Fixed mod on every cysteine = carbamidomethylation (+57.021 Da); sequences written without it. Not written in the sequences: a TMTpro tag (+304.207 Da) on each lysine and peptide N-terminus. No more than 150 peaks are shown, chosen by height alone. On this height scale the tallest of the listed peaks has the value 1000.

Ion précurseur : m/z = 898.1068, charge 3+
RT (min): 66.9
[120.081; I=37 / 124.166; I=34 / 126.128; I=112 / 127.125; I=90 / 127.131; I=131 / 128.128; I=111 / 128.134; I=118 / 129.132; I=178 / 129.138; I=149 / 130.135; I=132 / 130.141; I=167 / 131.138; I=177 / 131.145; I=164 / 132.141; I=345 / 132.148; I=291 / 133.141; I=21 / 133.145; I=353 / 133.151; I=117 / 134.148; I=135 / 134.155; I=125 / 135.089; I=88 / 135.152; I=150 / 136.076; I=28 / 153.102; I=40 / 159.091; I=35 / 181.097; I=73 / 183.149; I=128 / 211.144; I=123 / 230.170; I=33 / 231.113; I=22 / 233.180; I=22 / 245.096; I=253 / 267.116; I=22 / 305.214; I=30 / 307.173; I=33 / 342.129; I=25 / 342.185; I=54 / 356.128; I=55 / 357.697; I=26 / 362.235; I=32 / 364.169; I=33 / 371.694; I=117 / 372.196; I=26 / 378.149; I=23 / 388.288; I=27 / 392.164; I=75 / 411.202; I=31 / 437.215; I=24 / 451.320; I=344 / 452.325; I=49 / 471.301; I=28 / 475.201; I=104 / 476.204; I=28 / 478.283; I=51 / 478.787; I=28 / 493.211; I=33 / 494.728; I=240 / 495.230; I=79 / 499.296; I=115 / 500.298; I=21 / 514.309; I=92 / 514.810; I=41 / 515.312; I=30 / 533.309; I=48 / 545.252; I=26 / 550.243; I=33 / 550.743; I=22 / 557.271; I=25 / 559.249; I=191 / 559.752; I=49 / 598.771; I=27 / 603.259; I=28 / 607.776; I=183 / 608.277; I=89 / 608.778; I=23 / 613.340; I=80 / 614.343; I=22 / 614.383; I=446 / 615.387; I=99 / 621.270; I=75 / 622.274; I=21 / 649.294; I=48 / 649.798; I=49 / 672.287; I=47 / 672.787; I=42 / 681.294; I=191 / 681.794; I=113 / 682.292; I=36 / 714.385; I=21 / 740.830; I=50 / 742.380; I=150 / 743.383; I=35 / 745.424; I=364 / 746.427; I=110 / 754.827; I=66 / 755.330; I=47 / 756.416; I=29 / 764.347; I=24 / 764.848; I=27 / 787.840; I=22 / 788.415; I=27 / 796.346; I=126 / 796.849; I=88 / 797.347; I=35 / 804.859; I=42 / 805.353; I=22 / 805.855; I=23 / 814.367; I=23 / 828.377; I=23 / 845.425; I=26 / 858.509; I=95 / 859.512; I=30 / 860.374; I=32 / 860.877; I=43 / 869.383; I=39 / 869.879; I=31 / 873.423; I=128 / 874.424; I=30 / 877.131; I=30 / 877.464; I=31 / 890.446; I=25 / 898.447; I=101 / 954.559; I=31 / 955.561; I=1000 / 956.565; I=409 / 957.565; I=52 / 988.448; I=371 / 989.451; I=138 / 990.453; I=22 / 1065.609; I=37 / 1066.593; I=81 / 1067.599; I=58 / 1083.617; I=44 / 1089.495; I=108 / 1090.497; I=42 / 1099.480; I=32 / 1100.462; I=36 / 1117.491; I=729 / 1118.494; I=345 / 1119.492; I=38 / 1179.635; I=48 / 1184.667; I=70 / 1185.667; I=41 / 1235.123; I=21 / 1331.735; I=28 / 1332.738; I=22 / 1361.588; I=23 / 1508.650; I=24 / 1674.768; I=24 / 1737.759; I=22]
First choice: GHNEMDEPM[Oxidation]FTQPLMYK
Confidence: very high, 99%
Could also be: -
PTMs: oxidation on M9; Chemical formula: C106[13C]14H184N24[15N]4O35S3; Mass error: -0.2 ppm; Matched intensity: 88%; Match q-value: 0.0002; Measured neutral mass: 2691.299 Da; Residues the ladder does not order: none
Interpreted peaks: y1 at 451.320; y2 at 614.383; y3 at 745.424; y4 at 858.509; y5 at 955.561; y5 2+ at 478.283; y6 at 1083.617; y7 at 1184.667; y8 at 1331.735; y10 2+ at 788.415; b1 at 362.235; b2 at 499.296; b3 at 613.340; b3 2+ at 307.173; b4 at 742.380; b4 2+ at 371.694; b5 at 873.423; b5 2+ at 437.215; b6 at 988.448; b6 2+ at 494.728; b7 at 1117.491; b7 2+ at 559.249; b8 2+ at 607.776; b9 at 1361.588; b9 2+ at 681.294; b10 at 1508.650; b10 2+ at 754.827; b12 at 1737.759; b12 2+ at 869.383; y6-NH3 at 1066.593; y10-CH4SO 2+ at 756.416; b7-H2O at 1099.480; b7-NH3 at 1100.462; b7-H2O 2+ at 550.243; b8-H2O 2+ at 598.771; b9-H2O 2+ at 672.287; b11-H2O 2+ at 796.346; b12-H2O 2+ at 860.374; a2 at 471.301; a4 at 714.385; a5 at 845.425; a7 at 1089.495; int PL-CO at 183.149; int PL at 211.144; int PM[Oxidation] at 245.096; int DEP at 342.129; int PLM at 342.185; int PM[Oxidation]F at 392.164; int PM[Oxidation]FT at 493.211; int PM[Oxidation]FTQ at 621.270; F immonium at 120.081; Y immonium at 136.076; cleaved tag at 305.214; tag reporter at 126.128; tag reporter at 127.125; tag reporter at 127.131; tag reporter at 128.128; tag reporter at 128.134; tag reporter at 129.132; tag reporter at 129.138; tag reporter at 130.135; tag reporter at 130.141; tag reporter at 131.138; tag reporter at 131.145; tag reporter at 132.141; tag reporter at 132.148; tag reporter at 133.141; tag reporter at 133.145; tag reporter at 133.151; tag reporter at 134.148; tag reporter at 134.155; tag reporter at 135.152; b4 2+ 13C at 372.196; y1 13C at 452.325; y5 2+ 13C at 478.787; b6 2+ 13C at 495.230; b2 13C at 500.298; b7-H2O 2+ 13C at 550.743; b7 2+ 13C at 559.752; b8 2+ 13C at 608.277; b8 2+ 13C2 at 608.778; b3 13C at 614.343; y2 13C at 615.387; int PM[Oxidation]FTQ 13C at 622.274; b9-H2O 2+ 13C at 672.787; b9 2+ 13C at 681.794; b9 2+ 13C2 at 682.292; b4 13C at 743.383; y3 13C at 746.427; b10 2+ 13C at 755.330; b11-H2O 2+ 13C at 796.849; b11-H2O 2+ 13C2 at 797.347; y4 13C at 859.512; b12-H2O 2+ 13C at 860.877; b12 2+ 13C at 869.879; b5 13C at 874.424; y5 13C at 956.565; y5 13C2 at 957.565; b6 13C at 989.451; b6 13C2 at 990.453; y6-NH3 13C at 1067.599; a7 13C at 1090.497; b7 13C at 1118.494; b7 13C2 at 1119.492; y7 13C at 1185.667; y8 13C at 1332.738

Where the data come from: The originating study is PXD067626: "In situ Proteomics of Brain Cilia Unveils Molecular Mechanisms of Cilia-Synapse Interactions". The material is from Mus musculus. Cleavage enzyme: trypsin. Fragmentation type: HCD.